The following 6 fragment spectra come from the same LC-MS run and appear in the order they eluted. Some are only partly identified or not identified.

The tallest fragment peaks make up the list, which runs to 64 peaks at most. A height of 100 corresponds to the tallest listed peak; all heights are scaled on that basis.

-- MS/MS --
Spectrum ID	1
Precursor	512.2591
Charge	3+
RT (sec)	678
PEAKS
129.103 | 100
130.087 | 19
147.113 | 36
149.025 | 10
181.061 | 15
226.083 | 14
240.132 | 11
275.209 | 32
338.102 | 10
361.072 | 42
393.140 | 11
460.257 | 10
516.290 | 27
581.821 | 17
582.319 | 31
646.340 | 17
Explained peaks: 147.113 [y1], 275.209 [y2], 516.290 [y8++], 581.821 [y9++], 646.340 [y10++], 129.103 [y1-H2O], 130.087 [y1-NH3], 226.083 [b2-H2O]
Best match: ENEMLRQETEKK
Probability correct: 0.90
Precursor error: +6.4 ppm

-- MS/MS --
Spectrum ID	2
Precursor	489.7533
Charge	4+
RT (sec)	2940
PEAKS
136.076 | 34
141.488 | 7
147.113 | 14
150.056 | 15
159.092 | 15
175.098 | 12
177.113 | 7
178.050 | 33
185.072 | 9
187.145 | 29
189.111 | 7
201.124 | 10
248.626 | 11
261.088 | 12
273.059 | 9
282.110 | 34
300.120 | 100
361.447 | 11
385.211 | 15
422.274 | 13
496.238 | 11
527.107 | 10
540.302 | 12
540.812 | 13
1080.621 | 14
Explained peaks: none
Best match: unknown

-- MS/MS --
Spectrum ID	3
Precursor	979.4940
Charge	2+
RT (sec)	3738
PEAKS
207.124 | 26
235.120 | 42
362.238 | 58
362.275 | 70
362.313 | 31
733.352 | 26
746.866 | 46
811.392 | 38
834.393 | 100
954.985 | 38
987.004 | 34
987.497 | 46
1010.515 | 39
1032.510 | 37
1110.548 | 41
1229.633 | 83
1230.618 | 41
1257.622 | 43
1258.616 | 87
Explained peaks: none
Best match: unassigned

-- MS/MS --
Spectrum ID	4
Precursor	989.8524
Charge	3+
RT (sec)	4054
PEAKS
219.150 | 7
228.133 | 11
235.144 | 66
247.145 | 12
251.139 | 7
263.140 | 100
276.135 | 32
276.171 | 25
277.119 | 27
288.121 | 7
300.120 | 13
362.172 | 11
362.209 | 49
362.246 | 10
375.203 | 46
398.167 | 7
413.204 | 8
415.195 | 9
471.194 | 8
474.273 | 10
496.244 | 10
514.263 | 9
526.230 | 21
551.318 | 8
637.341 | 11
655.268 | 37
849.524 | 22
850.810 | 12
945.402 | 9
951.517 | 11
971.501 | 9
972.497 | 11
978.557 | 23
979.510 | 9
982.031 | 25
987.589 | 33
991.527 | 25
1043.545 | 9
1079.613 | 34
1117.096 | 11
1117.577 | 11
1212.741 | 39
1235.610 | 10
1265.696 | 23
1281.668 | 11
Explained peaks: none
Best match: no reliable match

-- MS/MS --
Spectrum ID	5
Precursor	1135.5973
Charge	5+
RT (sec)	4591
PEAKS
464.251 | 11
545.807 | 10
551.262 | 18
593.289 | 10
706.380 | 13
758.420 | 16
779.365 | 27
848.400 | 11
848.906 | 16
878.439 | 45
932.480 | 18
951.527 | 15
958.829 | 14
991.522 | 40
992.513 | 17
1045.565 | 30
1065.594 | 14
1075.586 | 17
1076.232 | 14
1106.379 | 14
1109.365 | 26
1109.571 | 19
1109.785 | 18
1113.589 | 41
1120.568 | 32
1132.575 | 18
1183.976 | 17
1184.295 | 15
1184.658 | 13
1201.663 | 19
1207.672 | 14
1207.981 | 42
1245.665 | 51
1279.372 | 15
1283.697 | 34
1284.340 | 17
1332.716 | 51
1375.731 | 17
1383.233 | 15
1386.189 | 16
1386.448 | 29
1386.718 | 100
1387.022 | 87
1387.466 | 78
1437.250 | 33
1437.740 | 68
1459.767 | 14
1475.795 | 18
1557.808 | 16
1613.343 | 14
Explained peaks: none
Best match: unassigned

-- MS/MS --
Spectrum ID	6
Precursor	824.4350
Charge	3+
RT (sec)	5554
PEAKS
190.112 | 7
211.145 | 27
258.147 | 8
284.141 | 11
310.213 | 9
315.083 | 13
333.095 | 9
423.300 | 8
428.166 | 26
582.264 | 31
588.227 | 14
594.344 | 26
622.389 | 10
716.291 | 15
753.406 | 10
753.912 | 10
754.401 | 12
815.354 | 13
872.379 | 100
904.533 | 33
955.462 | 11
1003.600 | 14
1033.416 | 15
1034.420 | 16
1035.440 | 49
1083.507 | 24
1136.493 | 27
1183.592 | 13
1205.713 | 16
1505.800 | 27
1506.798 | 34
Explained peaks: none
Best match: unidentified

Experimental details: Sample: Dictyostelium discoideum. The digest was prepared with trypsin. Instrument: Q Exactive, HCD.